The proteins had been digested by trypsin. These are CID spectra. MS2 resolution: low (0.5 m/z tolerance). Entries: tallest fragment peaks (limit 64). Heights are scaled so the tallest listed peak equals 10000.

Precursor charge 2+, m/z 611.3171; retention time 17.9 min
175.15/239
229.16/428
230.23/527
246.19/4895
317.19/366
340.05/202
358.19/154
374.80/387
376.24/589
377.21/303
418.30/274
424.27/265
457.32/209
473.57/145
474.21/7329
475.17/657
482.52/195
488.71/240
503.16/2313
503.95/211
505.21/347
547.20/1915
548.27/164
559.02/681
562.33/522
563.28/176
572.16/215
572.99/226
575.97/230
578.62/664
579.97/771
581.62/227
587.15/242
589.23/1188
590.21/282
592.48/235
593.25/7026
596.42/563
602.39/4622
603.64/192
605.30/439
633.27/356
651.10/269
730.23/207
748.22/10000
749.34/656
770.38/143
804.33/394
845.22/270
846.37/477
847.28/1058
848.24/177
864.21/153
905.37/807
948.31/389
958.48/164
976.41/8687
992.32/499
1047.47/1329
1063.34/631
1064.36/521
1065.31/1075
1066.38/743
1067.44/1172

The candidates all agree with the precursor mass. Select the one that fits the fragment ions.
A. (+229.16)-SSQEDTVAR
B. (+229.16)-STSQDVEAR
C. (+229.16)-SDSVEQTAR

Choice B ((+229.16)-STSQDVEAR). The matched b and y ions number 6 for A, 15 for B and 7 for C.

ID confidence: confident, 99%
Interpreted peaks:
ion	m/z
b5	748.22
b7	976.41
y4	474.21
y2	246.19
precursor-18^2	602.39
b8	1047.47
y5	589.23
b6	847.28
y8	905.37
y4 M+1	475.17
b5 M+1	749.34
a4	605.30
y7	804.33
b1	317.19
b4	633.27
b3	505.21
y5 M+1	590.21
b2	418.30
y1	175.15
y5-17	572.16
b5-18	730.23
b6 M+1	848.24
b7-18	958.48